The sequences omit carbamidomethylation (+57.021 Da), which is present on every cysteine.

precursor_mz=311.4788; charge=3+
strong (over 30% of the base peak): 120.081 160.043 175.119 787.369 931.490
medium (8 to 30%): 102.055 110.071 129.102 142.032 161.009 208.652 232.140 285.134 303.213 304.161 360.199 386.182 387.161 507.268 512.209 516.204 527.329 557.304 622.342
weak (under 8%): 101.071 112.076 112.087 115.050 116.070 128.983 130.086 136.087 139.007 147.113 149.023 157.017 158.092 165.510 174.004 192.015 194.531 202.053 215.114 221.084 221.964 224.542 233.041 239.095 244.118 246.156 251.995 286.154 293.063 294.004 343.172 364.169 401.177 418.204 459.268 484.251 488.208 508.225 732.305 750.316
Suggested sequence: FHTENER
Posterior probability: 0.95
Modifications: none
Elemental formula: C39H57N13O14
Theoretical neutral mass: 931.4148 Da
Precursor error: -0.2 ppm
Explained intensity: 31%
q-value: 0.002
Identified fragments: 102.055 = E immonium, 110.071 = H immonium, 112.087 = R-NH3 immonium, 120.081 = F immonium, 158.092 = y1-NH3, 175.119 = y1, 285.134 = b2, 286.154 = y2-H2O, 304.161 = y2, 386.182 = b3, 401.177 = y3-NH3, 418.204 = y3

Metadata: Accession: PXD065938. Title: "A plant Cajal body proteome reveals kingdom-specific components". The sample was obtained from Nicotiana benthamiana. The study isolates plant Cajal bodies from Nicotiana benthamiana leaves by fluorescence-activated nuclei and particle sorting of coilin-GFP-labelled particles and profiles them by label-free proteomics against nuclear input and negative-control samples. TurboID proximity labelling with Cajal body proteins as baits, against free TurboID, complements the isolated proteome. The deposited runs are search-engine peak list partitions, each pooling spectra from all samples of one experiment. Conditions of this sample: material: leaf nuclear fractions and isolated Cajal bodies; extract: fluorescence-activated sorted nuclei and particles, crosslink reversed; method: label-free, Orbitrap Exploris 480, top20 HCD; pooled peak list. Digestion enzyme: trypsin. The peak lists were processed by MaxQuant, which moves fragments of known charge to their 1+ m/z.